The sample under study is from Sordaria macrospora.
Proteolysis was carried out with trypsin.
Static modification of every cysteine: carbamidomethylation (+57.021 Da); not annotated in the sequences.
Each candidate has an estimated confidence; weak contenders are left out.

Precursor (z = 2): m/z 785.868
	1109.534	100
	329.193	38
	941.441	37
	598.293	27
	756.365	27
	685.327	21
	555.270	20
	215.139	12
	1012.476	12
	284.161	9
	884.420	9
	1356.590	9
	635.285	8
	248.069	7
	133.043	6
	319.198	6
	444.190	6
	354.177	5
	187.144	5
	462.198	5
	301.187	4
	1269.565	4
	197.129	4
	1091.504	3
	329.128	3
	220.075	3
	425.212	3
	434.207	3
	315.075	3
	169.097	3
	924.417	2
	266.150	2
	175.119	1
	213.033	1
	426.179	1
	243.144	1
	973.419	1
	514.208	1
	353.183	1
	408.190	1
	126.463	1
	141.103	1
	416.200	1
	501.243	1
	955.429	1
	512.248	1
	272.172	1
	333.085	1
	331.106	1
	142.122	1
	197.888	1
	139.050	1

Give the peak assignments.
y12 at 1109.534; y3 at 329.193; y10 at 941.441; y6 at 598.293; y8 at 756.365; y7 at 685.327; y12++ at 555.270; b2 at 215.139; y11 at 1012.476; b3-H2O at 284.161; y9 at 884.420; y14 at 1356.590; y13++ at 635.285; int SC at 248.069; Imm-C(cam) at 133.043; b4-H2O at 444.190; int PAGQ at 354.177; a2 at 187.144; b4 at 462.198; y13 at 1269.565; b2-H2O at 197.129; int CPA at 329.128; int SC-CO at 220.075; int PAGQA at 425.212; a4 at 434.207; int PA at 169.097; y10-NH3 at 924.417; y1 at 175.119; int PA-CO at 141.103; y5 at 501.243; b10-H2O at 955.429; int PAGQAS at 512.248; y2 at 272.172

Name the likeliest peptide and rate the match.
LTSCPAGQASPGDGPR (prob. 0.99)

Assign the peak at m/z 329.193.
m/z 329.193 is due to y3, that is, the last 3 residues (GPR), charge 1+.

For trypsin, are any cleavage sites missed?
No.